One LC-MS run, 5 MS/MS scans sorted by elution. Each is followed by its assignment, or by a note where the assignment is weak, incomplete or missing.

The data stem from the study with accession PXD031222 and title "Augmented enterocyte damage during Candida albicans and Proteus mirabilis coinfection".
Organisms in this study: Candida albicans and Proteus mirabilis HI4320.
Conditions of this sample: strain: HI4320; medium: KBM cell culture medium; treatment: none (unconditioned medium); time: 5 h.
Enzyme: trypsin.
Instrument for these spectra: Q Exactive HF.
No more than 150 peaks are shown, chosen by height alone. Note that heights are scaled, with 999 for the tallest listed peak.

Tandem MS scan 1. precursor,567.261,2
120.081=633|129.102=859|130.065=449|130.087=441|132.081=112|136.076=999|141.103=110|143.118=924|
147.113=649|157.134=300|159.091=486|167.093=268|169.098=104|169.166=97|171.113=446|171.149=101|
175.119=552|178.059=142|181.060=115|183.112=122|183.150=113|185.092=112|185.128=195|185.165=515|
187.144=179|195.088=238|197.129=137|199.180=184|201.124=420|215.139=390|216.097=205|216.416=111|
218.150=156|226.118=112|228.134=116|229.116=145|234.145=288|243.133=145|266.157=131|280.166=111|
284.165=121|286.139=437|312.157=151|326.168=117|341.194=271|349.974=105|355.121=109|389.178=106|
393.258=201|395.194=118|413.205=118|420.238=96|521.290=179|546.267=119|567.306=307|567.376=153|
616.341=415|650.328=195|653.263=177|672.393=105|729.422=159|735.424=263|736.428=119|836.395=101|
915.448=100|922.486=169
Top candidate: unassigned

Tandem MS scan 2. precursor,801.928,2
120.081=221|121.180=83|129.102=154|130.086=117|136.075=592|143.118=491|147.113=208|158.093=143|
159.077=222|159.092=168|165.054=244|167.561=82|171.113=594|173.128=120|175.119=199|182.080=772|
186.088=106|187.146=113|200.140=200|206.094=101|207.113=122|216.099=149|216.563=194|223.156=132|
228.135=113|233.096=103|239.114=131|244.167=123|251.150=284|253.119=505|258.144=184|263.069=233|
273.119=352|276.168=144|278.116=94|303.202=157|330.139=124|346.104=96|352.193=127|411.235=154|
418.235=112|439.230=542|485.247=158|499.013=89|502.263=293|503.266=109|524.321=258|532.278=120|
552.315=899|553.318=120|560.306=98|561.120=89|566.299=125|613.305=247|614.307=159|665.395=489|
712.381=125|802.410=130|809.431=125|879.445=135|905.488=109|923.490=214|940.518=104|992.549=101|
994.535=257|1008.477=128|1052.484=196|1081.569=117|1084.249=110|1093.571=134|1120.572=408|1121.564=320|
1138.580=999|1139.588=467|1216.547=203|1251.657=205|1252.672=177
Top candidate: no reliable match

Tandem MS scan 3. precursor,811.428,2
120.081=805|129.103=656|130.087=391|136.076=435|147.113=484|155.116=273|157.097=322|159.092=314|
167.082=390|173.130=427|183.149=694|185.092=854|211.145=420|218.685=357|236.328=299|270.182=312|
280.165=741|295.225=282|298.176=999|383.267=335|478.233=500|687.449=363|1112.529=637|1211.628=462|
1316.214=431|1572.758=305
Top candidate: LPSIVSSEAFIAEMK
Estimated confidence: high
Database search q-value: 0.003; Protein's organism: Proteus mirabilis
Fragment assignments: 120.081: imm(F) | 129.103: y1-H2O | 130.087: y1-NH3 | 147.113: y1 | 157.097: int. PS-CO | 167.082: int. PS-H2O | 183.149: a2 | 185.092: int. PS | 211.145: b2 | 270.182: a3 | 280.165: b3-H2O | 298.176: b3 | 478.233: y4 | 1112.529: y10

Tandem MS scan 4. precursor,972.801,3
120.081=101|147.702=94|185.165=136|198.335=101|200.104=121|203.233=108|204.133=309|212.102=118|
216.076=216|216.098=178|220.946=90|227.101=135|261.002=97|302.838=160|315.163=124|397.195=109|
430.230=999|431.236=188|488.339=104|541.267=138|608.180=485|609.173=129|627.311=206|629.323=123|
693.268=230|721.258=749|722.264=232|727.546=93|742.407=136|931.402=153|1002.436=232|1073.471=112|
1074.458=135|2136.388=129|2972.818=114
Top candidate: no peptide assigned

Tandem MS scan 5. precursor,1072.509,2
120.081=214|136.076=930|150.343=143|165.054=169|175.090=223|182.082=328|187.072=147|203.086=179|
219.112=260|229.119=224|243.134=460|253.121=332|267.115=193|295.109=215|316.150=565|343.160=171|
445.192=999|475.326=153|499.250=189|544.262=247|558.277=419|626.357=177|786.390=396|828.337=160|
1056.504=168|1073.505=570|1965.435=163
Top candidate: not identified